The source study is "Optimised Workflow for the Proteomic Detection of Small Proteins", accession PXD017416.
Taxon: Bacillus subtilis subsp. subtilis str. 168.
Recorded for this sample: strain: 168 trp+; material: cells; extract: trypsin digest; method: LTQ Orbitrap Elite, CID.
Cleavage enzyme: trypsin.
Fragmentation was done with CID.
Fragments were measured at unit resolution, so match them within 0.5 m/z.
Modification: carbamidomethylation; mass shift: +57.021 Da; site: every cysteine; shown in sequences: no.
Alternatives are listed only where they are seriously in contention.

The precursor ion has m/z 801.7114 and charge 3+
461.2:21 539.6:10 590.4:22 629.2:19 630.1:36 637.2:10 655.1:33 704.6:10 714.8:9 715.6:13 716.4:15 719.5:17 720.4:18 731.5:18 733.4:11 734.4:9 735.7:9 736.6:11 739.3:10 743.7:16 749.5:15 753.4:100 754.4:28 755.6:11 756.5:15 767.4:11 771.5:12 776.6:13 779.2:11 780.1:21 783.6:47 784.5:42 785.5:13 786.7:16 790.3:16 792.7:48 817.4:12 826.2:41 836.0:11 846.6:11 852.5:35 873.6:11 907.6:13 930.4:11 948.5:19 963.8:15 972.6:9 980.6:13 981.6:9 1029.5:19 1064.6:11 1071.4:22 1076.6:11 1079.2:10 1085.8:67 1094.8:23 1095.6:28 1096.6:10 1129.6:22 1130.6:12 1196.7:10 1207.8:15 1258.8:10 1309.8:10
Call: ELSEQESYQLTDQVYENISK, very high, 99%
Modified residues: none | Formula: C103H159N25O41 | Monoisotopic mass: 2402.1125 Da | Error: -0.1 ppm | Bond coverage: 11 of 19 | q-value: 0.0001 | Source protein: RsbT co-antagonist protein RsbRA (rsbRA, P42409) | Taxon: Bacillus subtilis | Observed mass: 2402.112 Da
Explained peaks:
- 753.4: y6
- 1085.8: b18²⁺
- 826.2: b14²⁺
- 852.5: y7
- 655.1: b11²⁺
- 754.4: y6 isotope
- 1095.6: y9
- 590.4: y5
- 461.2: y4
- 948.5: b8-H2O
- 719.5: y12²⁺
- 716.4: b6
- 980.6: y8
- 776.6: b13²⁺
- 907.6: b15²⁺
- 767.4: b13-H2O²⁺
- 1096.6: y9 isotope
- 1309.8: y11
- 1196.7: y10
- 981.6: y8 isotope